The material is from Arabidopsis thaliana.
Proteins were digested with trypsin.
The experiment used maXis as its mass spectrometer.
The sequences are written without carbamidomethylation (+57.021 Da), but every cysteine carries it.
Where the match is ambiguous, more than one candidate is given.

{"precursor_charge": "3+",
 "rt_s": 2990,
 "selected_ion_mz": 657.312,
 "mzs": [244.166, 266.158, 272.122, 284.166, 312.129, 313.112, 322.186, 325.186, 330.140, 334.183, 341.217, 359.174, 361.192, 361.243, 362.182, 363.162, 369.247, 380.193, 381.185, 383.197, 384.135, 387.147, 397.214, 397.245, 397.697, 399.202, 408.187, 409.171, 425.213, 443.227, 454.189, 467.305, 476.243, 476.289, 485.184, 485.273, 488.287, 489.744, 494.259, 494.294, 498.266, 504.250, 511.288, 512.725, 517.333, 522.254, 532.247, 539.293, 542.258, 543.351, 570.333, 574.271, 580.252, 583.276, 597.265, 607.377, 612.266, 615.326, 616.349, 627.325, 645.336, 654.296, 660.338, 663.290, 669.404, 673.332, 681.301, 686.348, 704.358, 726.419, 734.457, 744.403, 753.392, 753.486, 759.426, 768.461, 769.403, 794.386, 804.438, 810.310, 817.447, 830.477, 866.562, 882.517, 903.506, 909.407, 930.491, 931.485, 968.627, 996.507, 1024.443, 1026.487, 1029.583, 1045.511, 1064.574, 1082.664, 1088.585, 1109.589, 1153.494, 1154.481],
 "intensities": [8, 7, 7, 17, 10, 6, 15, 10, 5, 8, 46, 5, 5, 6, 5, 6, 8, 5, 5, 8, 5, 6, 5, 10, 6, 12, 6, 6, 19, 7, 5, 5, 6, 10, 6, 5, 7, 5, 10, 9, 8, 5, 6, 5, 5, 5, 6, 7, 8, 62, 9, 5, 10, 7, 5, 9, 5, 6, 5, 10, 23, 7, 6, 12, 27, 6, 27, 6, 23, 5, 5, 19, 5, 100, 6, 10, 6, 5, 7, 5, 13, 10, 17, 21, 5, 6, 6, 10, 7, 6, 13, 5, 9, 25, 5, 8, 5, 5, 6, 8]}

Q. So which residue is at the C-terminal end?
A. K, that is, lysine.

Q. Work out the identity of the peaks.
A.
| m/z | ion |
|---|---|
| 244.166 | y2 +PK |
| 341.217 | y3 +P |
| 488.287 | y4 +F |
| 704.358 | y6 +DT |
| 817.447 | y7 +I |
| 334.183 | b3 +PVH |
| 580.252 | b5 +MD |
| 681.301 | b6 +T |
| 794.386 | b7 +L |
| 397.697 | b7++ |
| 909.407 | b8 +D |
| 1024.443 | b9 +D |
| 512.725 | b9++ |
| 1153.494 | b10 +E |
| 686.348 | y6-H2O |
| 522.254 | y9-H2O++ |
| 663.290 | b6-H2O |

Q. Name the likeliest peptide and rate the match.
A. PVHMDTLDDEIDTFPPK (confident)